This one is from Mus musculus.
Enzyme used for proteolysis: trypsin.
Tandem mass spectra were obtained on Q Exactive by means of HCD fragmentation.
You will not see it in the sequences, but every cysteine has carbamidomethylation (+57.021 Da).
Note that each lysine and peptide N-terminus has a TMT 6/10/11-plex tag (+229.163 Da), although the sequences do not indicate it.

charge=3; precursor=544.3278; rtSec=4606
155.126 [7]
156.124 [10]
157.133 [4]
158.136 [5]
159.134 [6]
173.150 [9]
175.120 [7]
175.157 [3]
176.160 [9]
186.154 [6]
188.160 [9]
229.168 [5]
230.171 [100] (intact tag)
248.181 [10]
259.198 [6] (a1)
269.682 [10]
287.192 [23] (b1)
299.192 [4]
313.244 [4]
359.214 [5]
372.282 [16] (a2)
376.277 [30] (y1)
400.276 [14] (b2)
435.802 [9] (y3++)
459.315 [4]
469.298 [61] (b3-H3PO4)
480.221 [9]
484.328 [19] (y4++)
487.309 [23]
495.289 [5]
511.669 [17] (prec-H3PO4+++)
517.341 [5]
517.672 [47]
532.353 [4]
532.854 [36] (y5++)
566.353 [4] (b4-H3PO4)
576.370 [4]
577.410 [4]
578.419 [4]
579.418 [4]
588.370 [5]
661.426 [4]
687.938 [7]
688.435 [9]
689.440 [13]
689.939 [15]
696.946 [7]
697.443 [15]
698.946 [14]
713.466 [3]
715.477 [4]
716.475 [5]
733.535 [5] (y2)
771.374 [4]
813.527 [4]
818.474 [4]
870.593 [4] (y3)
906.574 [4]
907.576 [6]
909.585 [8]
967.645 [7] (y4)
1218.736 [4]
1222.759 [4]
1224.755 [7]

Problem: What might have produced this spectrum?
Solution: GLS(+79.97)PPHKK (confidence 99%)

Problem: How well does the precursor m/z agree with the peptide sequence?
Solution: The calculated m/z comes out at 544.3265, for an error of +2.4 ppm.